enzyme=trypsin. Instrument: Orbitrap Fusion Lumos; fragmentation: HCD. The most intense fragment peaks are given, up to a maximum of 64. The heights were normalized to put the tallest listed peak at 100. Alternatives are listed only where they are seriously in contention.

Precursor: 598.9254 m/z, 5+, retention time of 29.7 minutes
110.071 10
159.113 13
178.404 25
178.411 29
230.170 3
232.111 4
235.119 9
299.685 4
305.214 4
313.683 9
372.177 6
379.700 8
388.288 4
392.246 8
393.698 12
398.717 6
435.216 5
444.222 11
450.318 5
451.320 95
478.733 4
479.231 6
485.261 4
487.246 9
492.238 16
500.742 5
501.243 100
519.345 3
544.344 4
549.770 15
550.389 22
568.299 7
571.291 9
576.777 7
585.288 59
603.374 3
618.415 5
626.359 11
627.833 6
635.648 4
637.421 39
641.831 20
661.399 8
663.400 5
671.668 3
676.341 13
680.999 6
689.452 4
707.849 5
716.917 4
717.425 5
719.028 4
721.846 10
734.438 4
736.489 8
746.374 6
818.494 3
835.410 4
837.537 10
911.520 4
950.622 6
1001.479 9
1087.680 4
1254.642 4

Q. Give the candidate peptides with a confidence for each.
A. (+304.21)-SPHC(+57.02)TNPALC(+57.02)VQPHHITVSVK(+304.21)
Confidence: confident

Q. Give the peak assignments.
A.
* 451.320 = y_1
* 550.389 = y_2
* 637.421 = y_3
* 736.489 = y_4
* 837.537 = y_5
* 950.622 = y_6
* 1087.680 = y_7
* 544.344 = y_7++
* 661.399 = y_9++
* 911.520 = y_13++
* 392.246 = b_1
* 626.359 = b_3
* 313.683 = b_3++
* 393.698 = b_4++
* 444.222 = b_5++
* 1001.479 = b_6
* 501.243 = b_6++
* 549.770 = b_7++
* 585.288 = b_8++
* 641.831 = b_9++
* 721.846 = b_10++
* 835.410 = b_12++
* 680.999 = b_15+++
* 716.917 = y_10-NH3++
* 435.216 = b_5-H2O++
* 492.238 = b_6-H2O++
* 576.777 = b_8-NH3++
* 235.119 = int. PH
* 372.177 = int. PHH
* 485.261 = int. PHHI
* 110.071 = H immonium
* 305.214 = intact tag
* 717.425 = y_10-NH3++ isotope

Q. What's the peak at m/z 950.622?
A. The ion y_6 accounts for m/z 950.622: the last 6 residues (ITVSVK), charge 1+.